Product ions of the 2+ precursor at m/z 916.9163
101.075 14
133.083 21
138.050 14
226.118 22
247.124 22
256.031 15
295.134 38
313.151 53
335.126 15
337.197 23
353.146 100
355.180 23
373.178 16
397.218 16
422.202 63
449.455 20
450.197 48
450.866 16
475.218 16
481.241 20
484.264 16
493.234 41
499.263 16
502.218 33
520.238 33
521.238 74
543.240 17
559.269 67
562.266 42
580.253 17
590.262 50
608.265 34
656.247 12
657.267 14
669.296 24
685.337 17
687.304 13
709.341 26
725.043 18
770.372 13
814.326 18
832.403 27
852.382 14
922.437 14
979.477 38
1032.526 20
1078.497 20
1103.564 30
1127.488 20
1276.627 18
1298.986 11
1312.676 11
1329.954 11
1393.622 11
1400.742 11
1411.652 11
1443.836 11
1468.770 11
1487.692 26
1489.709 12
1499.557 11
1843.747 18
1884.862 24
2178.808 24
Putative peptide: [Gln->pyro-Glu]-QPSGPASFPSTFSPAGSVE
Confidence: very likely, 90%
Modifications: cyclisation to pyroglutamate on the N-terminus
Molecular formula: C82H117N19O29
Calculated monoisotopic mass: 1831.8265 Da
Precursor mass error: -4.6 ppm
Matched intensity: 38%
Backbone bonds with an ion: 8 of 18
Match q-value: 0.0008
From protein: Hepatocyte growth factor-regulated tyrosine kinase substrate (HGS, O14964)
Location: 582-600
Neutral mass: 1831.818 Da
Order not shown by the fragments: Q1-G4, S10-S13, P14-S17, V18-E19
Fragment matches:
226.118,internal-GPA
247.124,y2
313.151,internal-SGPA
353.146,b4
422.202,a5
450.197,b5
520.238,internal-PSTFS
521.238,b6
559.269,y6
590.262,b7-H2O
608.265,b7
852.382,b9
1078.497,y11

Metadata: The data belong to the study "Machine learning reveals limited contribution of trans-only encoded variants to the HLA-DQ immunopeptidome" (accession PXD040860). The sample under study is from Homo sapiens. Measurement was carried out with no protease digestion. Mass spectrometer: TripleTOF 5600.